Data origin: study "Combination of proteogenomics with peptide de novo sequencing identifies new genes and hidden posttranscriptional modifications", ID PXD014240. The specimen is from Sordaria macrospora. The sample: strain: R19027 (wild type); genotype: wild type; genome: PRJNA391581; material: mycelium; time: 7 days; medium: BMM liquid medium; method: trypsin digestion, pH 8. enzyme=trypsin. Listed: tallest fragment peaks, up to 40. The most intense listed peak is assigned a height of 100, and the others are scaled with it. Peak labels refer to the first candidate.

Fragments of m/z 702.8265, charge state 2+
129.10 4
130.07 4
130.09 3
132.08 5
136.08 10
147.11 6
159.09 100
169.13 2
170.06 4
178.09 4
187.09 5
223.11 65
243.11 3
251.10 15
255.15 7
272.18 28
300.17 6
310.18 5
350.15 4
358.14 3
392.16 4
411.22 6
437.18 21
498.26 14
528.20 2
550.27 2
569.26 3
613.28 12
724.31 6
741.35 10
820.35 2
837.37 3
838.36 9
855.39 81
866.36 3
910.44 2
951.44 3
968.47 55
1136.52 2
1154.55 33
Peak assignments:
147.11: y(1)
310.18: y(2)
411.22: y(3)
498.26: y(4)
613.28: y(5)
741.35: y(6)
855.39: y(7)
968.47: y(8)
1154.55: y(9)
251.10: b(2)
437.18: b(3)
550.27: b(4)
129.10: y(1)-H2O
130.09: y(1)-NH3
724.31: y(6)-NH3
837.37: y(7)-H2O
838.36: y(7)-NH3
951.44: y(8)-NH3
569.26: y(9)-NH3²⁺
223.11: a(2)
243.11: internal NQ
272.18: internal WI-CO
300.17: internal WI
350.15: internal YW
358.14: internal NQD
136.08: imm(Y)
159.09: imm(W)
Peptide: SYWINQDSTYK
Confidence in the match: almost certain
PTMs: none; Precursor error: +1.9 ppm; Explained intensity: 92%; Bond coverage: 9 of 10; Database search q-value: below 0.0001; Source protein: Ribosomal protein L15 (SMACR_02458, A0A8S8ZS62); Location: 118-128; Specificity: one end was not made by the enzyme; Order not shown by the fragments: S1-Y2